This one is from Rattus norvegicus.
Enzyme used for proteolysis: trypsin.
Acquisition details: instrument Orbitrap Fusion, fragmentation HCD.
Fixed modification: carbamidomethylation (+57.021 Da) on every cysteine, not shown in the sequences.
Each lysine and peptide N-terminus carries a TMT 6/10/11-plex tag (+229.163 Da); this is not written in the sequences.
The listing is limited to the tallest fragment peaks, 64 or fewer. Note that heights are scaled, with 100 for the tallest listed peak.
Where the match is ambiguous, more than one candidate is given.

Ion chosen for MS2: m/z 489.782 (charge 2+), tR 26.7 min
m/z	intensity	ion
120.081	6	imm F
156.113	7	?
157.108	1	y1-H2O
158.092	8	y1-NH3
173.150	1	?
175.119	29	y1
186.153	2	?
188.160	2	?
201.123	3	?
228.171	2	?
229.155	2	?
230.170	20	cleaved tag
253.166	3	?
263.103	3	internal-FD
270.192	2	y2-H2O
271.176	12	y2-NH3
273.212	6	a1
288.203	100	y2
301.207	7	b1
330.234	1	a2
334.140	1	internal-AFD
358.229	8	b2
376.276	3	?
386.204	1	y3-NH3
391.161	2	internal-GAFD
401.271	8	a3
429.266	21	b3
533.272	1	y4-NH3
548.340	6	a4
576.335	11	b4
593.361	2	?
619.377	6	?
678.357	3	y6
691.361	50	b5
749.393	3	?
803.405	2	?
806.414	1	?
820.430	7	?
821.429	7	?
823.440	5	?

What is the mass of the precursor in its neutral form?
Take the m/z, subtract 1.00728, multiply what remains by 2, and you get 977.549 Da.

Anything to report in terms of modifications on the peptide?
Negative.

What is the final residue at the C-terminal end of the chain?
Arginine, R.

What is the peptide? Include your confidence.
#1 AGAFDLR 99%